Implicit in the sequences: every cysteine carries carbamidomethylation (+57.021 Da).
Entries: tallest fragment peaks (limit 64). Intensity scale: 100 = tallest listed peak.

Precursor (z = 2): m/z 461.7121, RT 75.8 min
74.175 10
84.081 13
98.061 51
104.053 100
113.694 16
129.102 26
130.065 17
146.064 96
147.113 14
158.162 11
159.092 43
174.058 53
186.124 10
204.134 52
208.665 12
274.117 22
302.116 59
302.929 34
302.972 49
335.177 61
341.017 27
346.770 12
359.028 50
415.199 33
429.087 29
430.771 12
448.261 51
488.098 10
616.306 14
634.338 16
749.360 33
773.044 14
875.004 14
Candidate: [Acetyl]-MDWLMGK (prob. 99%)
PTMs: acetylation on the N-terminus
Theoretical neutral mass: 921.4088 Da
Precursor error: +0.9 ppm
Matched intensity: 56%
Source protein: MOB kinase activator 2 (MOB2, Q70IA6)
Residues the ladder does not order: none
Annotation: imm K-NH3 at 84.081; imm M at 104.053; y1-H2O at 129.102; a1 at 146.064; y1 at 147.113; imm W at 159.092; b1 at 174.058; y2-H2O at 186.124; y2 at 204.134; y3 at 335.177; int(DWL) at 415.199; y4 at 448.261; y5 at 634.338; y6 at 749.360

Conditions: Taxon: Homo sapiens. Experimental condition: strain: HEK293; material: cells; extract: FLAG immunoprecipitation. Digestion protease: trypsin. Acquisition: HCD on Q Exactive HF.